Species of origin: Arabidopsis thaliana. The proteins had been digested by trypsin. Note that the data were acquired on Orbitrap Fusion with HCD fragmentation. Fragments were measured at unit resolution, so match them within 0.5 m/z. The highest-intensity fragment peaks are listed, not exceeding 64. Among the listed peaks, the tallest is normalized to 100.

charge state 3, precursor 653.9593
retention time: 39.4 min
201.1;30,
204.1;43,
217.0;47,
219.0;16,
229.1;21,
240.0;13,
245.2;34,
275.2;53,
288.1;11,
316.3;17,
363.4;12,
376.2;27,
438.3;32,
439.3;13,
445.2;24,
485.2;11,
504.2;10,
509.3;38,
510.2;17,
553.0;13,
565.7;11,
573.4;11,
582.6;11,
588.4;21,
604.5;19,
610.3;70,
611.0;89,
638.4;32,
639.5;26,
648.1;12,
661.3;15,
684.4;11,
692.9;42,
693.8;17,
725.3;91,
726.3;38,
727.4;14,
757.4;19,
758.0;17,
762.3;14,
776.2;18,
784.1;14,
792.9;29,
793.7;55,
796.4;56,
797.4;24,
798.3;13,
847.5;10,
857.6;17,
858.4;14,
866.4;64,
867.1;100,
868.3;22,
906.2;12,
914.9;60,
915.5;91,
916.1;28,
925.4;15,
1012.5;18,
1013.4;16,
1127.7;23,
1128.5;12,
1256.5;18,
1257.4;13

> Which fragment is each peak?
y2 +GK (204.1), y3 +A (275.2), y4 +Y (438.3), y5 +A (509.3), y6 +E (638.4), y7 +S (725.3), y7(2+) (363.4), y8 +A (796.4), y9 +E (925.4), y10 +S (1012.5), y12 +ED (1256.5), y13(2+) +K (692.9), y14(2+) +E (757.4), y15(2+) +A (792.9), y16(2+) +F (866.4), y17(2+) +P (914.9), y17(3+) (610.3), b2 +MP (229.1), b3 +F (376.2), b14(2+) (762.3), y16-18(2+) (857.6), a2 (201.1), prec-18(3+) (648.1), y4 M+1 (439.3), y5 M+1 (510.2), y8 M+1 (797.4), y12 M+1 (1257.4)

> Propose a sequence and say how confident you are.
MPFAEKEDSEASEAYAGK
Match probability: 0.99

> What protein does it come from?
Serine/threonine-protein kinase 12 (BHP, Q93Z30), residues 355 to 372; number of other genes with the same peptide: 2.